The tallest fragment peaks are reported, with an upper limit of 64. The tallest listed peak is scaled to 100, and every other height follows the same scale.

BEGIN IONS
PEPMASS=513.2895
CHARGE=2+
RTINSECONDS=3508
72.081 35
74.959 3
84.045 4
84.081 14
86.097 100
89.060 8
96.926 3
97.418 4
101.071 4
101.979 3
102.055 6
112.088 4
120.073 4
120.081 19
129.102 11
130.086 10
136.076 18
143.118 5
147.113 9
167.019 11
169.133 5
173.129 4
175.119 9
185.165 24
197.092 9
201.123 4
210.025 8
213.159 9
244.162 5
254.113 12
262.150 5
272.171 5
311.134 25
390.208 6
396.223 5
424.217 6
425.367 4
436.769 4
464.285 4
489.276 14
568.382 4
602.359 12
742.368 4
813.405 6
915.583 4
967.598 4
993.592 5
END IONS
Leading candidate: VN[Ammonia-loss]GGLLVQSR [0.75]
Precursor neutral mass: 1024.564 Da
Ion assignments: 72.081 is Imm-V, 84.045 is Imm-Q-NH3, 86.097 is Imm-L/I, 101.071 is Imm-Q, 112.088 is Imm-R-NH3, 175.119 is y1, 185.165 is int LV-CO, 197.092 is b2, 213.159 is int LV, 254.113 is b3, 262.150 is y2, 311.134 is b4, 390.208 is y3, 396.223 is a5, 424.217 is b5, 489.276 is y4, 602.359 is y5

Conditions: The peptides come from proteins digested with trypsin. MS/MS on Q Exactive, fragmentation by HCD.